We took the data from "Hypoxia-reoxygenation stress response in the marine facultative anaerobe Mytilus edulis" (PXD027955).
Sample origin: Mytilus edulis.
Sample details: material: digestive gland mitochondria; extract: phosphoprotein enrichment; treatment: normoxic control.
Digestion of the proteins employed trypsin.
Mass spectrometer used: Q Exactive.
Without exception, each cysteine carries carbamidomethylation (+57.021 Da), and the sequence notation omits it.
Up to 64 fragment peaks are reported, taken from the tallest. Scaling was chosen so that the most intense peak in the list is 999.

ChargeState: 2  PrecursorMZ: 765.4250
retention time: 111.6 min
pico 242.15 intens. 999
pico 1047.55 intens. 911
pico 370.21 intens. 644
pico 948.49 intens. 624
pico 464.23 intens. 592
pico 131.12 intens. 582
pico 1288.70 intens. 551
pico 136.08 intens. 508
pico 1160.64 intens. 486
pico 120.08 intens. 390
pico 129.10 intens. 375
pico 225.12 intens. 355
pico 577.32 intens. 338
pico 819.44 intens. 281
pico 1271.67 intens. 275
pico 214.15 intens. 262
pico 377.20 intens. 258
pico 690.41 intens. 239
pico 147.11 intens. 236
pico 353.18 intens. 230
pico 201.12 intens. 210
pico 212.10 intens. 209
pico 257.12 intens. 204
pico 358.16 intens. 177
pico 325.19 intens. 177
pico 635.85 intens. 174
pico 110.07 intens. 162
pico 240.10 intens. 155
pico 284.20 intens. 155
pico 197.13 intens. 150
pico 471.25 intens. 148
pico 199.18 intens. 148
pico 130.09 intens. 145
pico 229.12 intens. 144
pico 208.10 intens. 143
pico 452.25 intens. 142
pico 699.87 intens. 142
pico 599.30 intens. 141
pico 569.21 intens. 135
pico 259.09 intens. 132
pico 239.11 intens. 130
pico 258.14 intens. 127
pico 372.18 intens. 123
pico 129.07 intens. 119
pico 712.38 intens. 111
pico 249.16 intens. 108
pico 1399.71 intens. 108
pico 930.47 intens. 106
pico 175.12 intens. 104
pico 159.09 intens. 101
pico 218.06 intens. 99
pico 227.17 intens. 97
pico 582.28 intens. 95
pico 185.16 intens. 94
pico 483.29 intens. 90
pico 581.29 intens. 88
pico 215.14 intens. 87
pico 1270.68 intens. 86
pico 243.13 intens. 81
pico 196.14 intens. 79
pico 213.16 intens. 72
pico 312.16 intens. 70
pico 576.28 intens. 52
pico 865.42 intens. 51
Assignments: y1-H2O+ = 129.10 | y1-NH3+ = 130.09 | y1+ = 147.11 | internal-IV-CO = 185.16 | internal-LL-CO = 199.18 | internal-LS = 201.12 | internal-IV = 213.16 | a2+ = 214.15 | internal-EL-CO = 215.14 | b2-NH3+ = 225.12 | internal-LL = 227.17 | internal-VE = 229.12 | b2+ = 242.15 | internal-EL = 243.13 | internal-QQ = 257.12 | y2-H2O+ = 258.14 | internal-EE = 259.09 | b3-NH3+ = 353.18 | internal-VEE = 358.16 | b3+ = 370.21 | internal-EEL = 372.18 | y3+ = 377.20 | y4+ = 464.23 | internal-IVEE = 471.25 | b4+ = 483.29 | y5+ = 577.32 | y11-H2O++ = 635.85 | y6+ = 690.41 | y12-H2O++ = 699.87 | y7+ = 819.44 | y8-H2O+ = 930.47 | y8+ = 948.49 | y9+ = 1047.55 | y10+ = 1160.64 | y11-H2O+ = 1270.68 | y11-NH3+ = 1271.67 | y11+ = 1288.70
Top hit: IQQIVEELLSTEK, probability 99%
Modified residues: none | Cleavages seen: 10 of 12 | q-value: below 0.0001 | Source protein: FGD4 (MEDL_8697, A0A8S3QAB0) | Organism: Mytilus edulis | Stretches of unproven order: I1-Q2, T11-E12